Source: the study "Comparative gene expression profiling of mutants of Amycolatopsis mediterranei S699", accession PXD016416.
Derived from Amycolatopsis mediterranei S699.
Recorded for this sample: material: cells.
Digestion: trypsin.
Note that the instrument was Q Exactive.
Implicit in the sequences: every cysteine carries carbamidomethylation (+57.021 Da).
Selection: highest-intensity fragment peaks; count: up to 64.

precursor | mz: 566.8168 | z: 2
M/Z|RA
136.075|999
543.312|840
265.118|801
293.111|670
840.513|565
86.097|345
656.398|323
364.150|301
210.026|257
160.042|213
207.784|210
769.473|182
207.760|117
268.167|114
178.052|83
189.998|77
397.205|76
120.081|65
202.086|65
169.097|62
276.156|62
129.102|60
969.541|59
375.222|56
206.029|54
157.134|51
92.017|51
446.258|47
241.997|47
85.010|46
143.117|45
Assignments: imm(L/I) = 86.097 | y1-H2O = 129.102 | imm(Y) = 136.075 | internal PA = 169.097 | a2 = 265.118 | internal PAV = 268.167 | y2 = 276.156 | b2 = 293.111 | b3 = 364.150 | y3 = 375.222 | internal PAVE = 397.205 | y4 = 446.258 | y5 = 543.312 | y6 = 656.398 | y7 = 769.473 | y8 = 840.513
Best match: YEALLPAVEK
Reliability: near certain
Alternatives: -
Molecular formula: C53H85N11O16
Calculated mass: 1131.6176 Da
Error: +1.3 ppm
Share of listed intensity explained: 79%
Cleavages seen: 7 of 9
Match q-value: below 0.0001
Protein: Protein translocase subunit SecA (secA, A0A9R0NSB5)
Taxon: Amycolatopsis mediterranei
Measured neutral mass: 1131.619 Da